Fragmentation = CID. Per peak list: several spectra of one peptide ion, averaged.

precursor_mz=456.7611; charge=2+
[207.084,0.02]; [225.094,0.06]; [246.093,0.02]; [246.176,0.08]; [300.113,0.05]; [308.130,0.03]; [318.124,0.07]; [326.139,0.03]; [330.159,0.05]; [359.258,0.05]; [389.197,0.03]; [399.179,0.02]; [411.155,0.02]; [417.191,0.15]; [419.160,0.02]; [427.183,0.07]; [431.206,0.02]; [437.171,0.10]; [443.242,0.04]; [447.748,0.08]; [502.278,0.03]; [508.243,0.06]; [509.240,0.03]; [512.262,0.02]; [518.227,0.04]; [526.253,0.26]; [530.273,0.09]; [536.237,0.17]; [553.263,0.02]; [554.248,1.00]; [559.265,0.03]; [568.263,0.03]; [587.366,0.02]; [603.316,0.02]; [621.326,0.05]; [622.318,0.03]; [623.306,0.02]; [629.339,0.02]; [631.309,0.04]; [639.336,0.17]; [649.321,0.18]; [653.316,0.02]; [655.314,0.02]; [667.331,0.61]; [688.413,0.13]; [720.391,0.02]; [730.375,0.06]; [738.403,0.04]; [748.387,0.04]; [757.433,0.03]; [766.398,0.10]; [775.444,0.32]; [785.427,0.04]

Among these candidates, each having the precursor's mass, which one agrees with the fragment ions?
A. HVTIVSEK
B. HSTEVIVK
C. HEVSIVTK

Option: B; peptide: HSTEVIVK. Number of matched b and y ions: 2 for A, 10 for B and 2 for C.

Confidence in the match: near certain, 99%
Labelled peaks:
m/z 246.176: y2
m/z 359.258: y3
m/z 587.366: y5
m/z 688.413: y6
m/z 775.444: y7
m/z 225.094: b2
m/z 326.139: b3
m/z 554.248: b5
m/z 667.331: b6
m/z 766.398: b7
m/z 757.433: y7-H2O
m/z 207.084: b2-H2O
m/z 308.130: b3-H2O
m/z 437.171: b4-H2O
m/z 536.237: b5-H2O
m/z 649.321: b6-H2O
m/z 748.387: b7-H2O
m/z 526.253: a5
m/z 639.336: a6
m/z 738.403: a7
m/z 447.748: precursor-H2O²⁺
m/z 300.113: int. STE-H2O
m/z 318.124: int. STE
m/z 330.159: int. TEV
m/z 417.191: int. STEV
m/z 443.242: int. TEVI